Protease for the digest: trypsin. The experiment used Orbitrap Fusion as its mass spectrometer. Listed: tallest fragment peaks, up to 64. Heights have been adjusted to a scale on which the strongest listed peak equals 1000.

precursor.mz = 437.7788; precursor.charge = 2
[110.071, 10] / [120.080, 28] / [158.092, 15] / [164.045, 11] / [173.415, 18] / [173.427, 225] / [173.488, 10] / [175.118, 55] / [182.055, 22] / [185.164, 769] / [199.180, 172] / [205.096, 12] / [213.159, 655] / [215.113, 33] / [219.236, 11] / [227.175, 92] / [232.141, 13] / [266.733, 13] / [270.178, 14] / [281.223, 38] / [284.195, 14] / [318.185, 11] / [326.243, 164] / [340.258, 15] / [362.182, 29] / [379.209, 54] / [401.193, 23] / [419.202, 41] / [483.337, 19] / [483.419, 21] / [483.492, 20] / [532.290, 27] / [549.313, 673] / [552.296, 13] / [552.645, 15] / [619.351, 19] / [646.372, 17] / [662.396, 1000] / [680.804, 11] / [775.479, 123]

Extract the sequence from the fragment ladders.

The uncharged mass of the precursor at m/z 437.7788 (2+) is 873.543 Da.

Here is the y series, read from the C-terminus and starting from water plus a proton (19.018):
y1 175.118: +156.100 = R
y2 232.141: +57.023 = G
y3 379.209: +147.068 = F
y5 549.313: +170.104 = a gap (could be A + V, or G + L/I, in either order)
y6 662.396: +113.083 = L/I
y7 775.479: +113.083 = L/I
MH+ minus the last y ion: 99.07 = V

The b series goes from the N-terminus, and its starting value is a proton (1.007):
b2 213.159: +212.152 = a gap (could be L/I + V, in either order)
b3 326.243: +113.084 = L/I

These steps get as far as VLL[170.104 Da]FGR, leaving the gaps open. Leu and Ile weigh the same, so both are written L.

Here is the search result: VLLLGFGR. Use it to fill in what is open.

LG accounts for the 170.104 gap (calc. 170.106).
Total: 873.544 Da calculated, 873.543 Da from the precursor.

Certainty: 0.99
Marked peaks: [(175.12, "y1"), (232.14, "y2"), (379.21, "y3"), (549.31, "y5"), (662.40, "y6"), (775.48, "y7"), (213.16, "b2"), (326.24, "b3"), (158.09, "y1-17"), (215.11, "y2-17"), (362.18, "y3-17"), (419.20, "y4-17"), (532.29, "y5-17"), (185.16, "a2"), (199.18, "internal LL-28"), (205.10, "internal GF"), (227.18, "internal LL"), (284.20, "internal LLG"), (340.26, "internal LLL"), (120.08, "imm. F")]